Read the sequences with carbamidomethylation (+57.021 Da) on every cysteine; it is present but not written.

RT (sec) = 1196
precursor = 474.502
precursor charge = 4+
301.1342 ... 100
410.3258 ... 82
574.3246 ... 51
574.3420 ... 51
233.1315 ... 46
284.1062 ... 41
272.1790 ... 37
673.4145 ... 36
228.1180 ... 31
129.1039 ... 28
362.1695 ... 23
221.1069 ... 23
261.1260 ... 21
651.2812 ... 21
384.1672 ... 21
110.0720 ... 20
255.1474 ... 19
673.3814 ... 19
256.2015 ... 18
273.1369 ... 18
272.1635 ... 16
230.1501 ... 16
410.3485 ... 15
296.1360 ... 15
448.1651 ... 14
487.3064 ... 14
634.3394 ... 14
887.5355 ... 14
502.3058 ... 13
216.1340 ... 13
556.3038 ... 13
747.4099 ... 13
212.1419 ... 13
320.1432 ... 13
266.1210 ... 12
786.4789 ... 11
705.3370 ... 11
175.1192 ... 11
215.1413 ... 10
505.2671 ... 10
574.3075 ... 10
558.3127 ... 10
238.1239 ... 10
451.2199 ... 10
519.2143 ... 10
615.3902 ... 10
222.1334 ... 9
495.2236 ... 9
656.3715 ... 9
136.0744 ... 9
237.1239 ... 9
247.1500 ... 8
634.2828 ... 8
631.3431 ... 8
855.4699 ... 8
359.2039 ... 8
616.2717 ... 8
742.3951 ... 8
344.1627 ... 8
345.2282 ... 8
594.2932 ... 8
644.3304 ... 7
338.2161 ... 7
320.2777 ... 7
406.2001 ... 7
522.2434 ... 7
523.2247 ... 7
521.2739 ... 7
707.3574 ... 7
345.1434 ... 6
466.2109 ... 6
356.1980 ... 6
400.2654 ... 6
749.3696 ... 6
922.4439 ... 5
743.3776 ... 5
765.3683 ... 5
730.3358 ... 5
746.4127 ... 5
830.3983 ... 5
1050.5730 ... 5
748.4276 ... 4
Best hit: YHM(+15.99)ATKPYTIVSSKPR 99%
Modifications: oxidation on M3
Share of listed intensity explained: 28%
Backbone bonds with an ion: 8 of 15
Labelled peaks: 301.13 is b2, 574.32 is y5, 362.17 is int(PYT), 384.17 is b3-CH4SO, 110.07 is immonium H, 255.15 is y2-NH3, 273.14 is a2, 448.17 is b3, 487.31 is y4, 887.54 is y8, 786.48 is y7, 175.12 is y1, 656.37 is y6-NH3, 136.07 is immonium Y, 344.16 is int(PYT-H2O), 400.27 is y3, 730.34 is b6-H2O

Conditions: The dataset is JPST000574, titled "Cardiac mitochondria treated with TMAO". The sample comes from Mus musculus. The study asks whether trimethylamine N-oxide (TMAO), elevated when brown adipose tissue fails in heart failure, impairs cardiac mitochondria. Cardiac mitochondrial fractions from wild-type mice infused with TMAO or PBS were separated by SDS-PAGE; each lane was cut into 7 gel sections and each section digested and injected in duplicate. Conditions of this sample: run type: fraction series; material: cardiac mitochondria; extract: SDS-PAGE in-gel tryptic digest. Proteins were cut into peptides with trypsin. The mass spectrometer used for acquisition was TripleTOF 5600.